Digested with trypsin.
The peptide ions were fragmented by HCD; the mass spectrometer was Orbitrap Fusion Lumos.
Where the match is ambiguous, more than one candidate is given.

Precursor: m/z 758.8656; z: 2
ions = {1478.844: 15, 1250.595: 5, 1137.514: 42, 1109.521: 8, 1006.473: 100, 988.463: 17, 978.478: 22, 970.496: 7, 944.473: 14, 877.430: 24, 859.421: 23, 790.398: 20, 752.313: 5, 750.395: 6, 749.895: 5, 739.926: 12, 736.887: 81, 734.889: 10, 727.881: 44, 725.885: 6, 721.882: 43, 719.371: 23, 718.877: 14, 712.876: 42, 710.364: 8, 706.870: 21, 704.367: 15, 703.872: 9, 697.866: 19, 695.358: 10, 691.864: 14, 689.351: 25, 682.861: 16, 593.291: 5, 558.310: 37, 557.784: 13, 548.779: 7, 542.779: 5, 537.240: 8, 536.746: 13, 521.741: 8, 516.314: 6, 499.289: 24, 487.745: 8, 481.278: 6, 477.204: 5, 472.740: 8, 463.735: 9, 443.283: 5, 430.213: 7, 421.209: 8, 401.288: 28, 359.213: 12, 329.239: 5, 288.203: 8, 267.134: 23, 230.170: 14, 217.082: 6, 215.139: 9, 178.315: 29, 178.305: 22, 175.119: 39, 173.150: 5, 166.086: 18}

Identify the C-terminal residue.
Phenylalanine, written F.

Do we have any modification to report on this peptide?
Yes, namely a TMT 6/10/11-plex tag on the N-terminus.

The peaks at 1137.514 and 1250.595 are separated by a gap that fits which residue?
The difference is 113.081, which corresponds to leucine or isoleucine (L/I), residue mass 113.084.

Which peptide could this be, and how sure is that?
[TMT6plex]-VNDMTSEMITF (secure)

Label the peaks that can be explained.
1006.473 is b(7); 1137.514 is b(8); 558.310 is b(3); 689.351 is b(4); 877.430 is b(6); 267.134 is y(2); 859.421 is b(6)-H2O; 978.478 is a(7); 790.398 is b(5); 166.086 is y(1); 988.463 is b(7)-H2O; 230.170 is tag ion; 1109.521 is a(8); 1250.595 is b(9); 329.239 is b(1); 443.283 is b(2)

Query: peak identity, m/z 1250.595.
m/z 1250.595 represents b(9), namely the first 9 residues (VNDMTSEMI), charge 1+.

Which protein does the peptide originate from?
Thiohydroximate-O-sulfate sulfur/sulfate-lyase (nitrile-forming) NSP1 (NSP1, Q9SDM9), residues 84 to 94 (other genes whose proteins hold it: 2).

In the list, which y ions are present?
y1 and y2.

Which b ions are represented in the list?
b1, b2, b3, b4, b5, b6, b7, b8 and b9.